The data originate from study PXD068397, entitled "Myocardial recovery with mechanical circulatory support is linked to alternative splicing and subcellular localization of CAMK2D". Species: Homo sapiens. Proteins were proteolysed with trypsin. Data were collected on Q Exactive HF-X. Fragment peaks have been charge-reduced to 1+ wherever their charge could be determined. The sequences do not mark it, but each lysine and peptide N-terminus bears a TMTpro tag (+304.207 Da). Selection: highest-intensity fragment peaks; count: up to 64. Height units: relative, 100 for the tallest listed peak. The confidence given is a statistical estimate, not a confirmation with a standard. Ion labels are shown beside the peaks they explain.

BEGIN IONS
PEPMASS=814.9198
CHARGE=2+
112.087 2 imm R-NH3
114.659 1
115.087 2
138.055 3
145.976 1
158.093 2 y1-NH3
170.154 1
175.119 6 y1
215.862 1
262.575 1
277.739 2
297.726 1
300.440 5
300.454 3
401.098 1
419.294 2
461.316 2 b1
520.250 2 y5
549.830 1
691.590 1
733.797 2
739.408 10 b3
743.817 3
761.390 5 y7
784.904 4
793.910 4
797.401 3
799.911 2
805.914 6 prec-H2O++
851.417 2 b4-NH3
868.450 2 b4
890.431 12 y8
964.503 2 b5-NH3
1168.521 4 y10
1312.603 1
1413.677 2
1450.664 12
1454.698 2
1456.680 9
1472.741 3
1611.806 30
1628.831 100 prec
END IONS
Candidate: RYDELQNSSGR (99%)
Chemical formula: C61[13C]7H110N20[15N]2O24; Monoisotopic mass: 1627.8239 Da; Mass error: +0.7 ppm; Source protein: Protein furry homolog (FRY, Q5TBA9); Protein positions: 2343-2353; Taxon: Homo sapiens; Measured neutral mass: 1627.825 Da